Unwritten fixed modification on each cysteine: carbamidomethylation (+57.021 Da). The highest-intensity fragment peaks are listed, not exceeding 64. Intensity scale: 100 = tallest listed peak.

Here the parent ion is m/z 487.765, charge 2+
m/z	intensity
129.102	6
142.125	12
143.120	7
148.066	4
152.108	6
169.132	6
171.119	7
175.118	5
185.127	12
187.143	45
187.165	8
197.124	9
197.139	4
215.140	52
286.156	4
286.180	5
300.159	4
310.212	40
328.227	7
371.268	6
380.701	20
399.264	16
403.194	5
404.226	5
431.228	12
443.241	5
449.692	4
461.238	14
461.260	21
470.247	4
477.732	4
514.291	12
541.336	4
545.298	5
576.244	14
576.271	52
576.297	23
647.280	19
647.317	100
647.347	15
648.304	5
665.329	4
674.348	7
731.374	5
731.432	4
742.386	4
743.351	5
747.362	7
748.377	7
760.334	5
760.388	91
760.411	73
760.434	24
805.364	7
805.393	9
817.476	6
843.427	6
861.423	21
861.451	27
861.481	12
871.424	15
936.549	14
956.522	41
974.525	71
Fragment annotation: 175.118 (y1 +R), 404.226 (y3 +TQ), 461.238 (y4 +G), 576.271 (y5 +D), 647.317 (y6 +A), 760.388 (y7 +L), 380.701 (y7 2+), 861.451 (y8 +T), 431.228 (y8 2+), 215.140 (b2 +LT), 328.227 (b3 +L), 399.264 (b4 +A), 514.291 (b5 +D), 286.156 (y2-NH3), 443.241 (y4-H2O), 742.386 (y7-H2O), 743.351 (y7-NH3), 843.427 (y8-H2O), 197.124 (b2-H2O), 310.212 (b3-H2O), 187.143 (a2), 371.268 (a4), 974.525 (precursor), 185.127 (internal LA), 286.180 (internal TLA), 300.159 (internal LAD)
Leading candidate: LTLADGTQR, high, 99%
Modifications: none | Elemental formula: C40H71N13O15 | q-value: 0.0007 | Observed mass: 973.515 Da

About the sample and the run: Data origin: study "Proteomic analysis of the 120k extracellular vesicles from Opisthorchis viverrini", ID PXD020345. organism=Opisthorchis viverrini. Sample details: material: 120k extracellular vesicles from adult worm excretory/secretory products; medium: RPMI 1640 with 1% glucose; extract: intravesicular cargo proteins (sonication release); fraction: gel slice 2. Protein digestion was performed with trypsin. Instrument | TripleTOF 6600.